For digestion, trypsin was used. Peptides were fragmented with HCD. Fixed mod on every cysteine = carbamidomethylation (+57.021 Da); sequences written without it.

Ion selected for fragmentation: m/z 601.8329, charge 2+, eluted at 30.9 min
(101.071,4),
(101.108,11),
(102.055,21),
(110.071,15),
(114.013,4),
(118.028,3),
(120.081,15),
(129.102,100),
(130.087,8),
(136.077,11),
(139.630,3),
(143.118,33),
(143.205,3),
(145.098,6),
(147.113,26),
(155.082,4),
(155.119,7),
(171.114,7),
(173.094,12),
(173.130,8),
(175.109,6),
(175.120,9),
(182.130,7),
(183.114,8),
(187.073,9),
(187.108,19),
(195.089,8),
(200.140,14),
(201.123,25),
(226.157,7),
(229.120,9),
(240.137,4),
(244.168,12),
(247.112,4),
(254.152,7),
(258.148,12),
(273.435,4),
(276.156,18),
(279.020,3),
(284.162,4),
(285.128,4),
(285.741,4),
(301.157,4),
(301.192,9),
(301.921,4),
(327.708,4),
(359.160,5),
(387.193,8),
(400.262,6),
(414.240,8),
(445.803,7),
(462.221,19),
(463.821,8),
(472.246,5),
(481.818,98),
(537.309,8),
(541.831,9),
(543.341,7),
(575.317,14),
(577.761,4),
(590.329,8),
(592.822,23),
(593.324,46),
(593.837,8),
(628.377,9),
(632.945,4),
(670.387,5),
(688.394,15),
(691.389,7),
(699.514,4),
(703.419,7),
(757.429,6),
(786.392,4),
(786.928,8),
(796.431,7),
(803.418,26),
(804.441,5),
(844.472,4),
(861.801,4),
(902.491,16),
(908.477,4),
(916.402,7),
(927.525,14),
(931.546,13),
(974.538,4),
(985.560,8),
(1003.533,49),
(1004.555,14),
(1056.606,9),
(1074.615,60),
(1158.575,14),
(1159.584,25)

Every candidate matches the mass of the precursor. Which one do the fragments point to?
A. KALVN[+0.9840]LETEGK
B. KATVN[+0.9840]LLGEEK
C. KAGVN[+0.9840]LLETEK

Best fit: B

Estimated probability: 99%
Ion assignments: y(1) at 147.113; y(2) at 276.156; y(4) at 462.221; y(5) at 575.317; y(6) at 688.394; y(7) at 803.418; y(8) at 902.491; y(9) at 1003.533; b(2) at 200.140; b(3) at 301.192; b(4) at 400.262; b(5)^2 at 258.148; b(6) at 628.377; b(9) at 927.525; y(1)-18 at 129.102; y(1)-17 at 130.087; y(3)-18 at 387.193; y(6)-18 at 670.387; y(7)-17 at 786.392; b(2)-18 at 182.130; b(2)-17 at 183.114; b(3)-17 at 284.162; a(1) at 101.108; prec-18^2 at 592.822; prec-17^2 at 593.324; immonium E at 102.055